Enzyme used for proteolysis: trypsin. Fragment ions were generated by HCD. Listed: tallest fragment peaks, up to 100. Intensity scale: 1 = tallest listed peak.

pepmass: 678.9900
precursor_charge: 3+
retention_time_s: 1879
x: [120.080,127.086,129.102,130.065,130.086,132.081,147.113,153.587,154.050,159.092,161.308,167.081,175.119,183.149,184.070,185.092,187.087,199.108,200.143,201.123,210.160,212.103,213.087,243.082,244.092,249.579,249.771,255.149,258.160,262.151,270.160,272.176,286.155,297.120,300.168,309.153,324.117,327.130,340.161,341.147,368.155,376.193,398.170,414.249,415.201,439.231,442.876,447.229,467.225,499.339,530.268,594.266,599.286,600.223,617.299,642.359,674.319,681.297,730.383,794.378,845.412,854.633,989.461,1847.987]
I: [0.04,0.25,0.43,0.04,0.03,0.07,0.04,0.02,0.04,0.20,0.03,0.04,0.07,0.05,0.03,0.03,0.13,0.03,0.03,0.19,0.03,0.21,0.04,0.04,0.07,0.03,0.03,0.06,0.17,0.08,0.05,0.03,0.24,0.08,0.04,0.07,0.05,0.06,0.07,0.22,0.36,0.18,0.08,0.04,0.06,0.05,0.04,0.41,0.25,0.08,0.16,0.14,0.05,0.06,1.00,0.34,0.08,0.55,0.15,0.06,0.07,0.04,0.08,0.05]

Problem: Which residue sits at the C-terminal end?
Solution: Arginine, symbol R.

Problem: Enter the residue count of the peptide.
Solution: A total of 18 residues.

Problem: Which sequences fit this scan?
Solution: KVWLDPNEGSDISM[+15.9949]ANSR, probability 0.99

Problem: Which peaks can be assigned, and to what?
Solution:
* 175.119 = y1
* 262.151 = y2
* 376.193 = y3
* 447.229 = y4
* 594.266 = y5
* 681.297 = y6
* 794.378 = y7
* 414.249 = b3
* 642.359 = b5
* 530.268 = y5-CH4SO
* 617.299 = y6-CH4SO
* 730.383 = y7-CH4SO
* 845.412 = y8-CH4SO
* 989.461 = y10-CH4SO
* 210.160 = b2-H2O
* 327.130 = internal-DPN
* 341.147 = internal-PNE
* 600.223 = internal-PNEGSD
* 159.092 = immonium W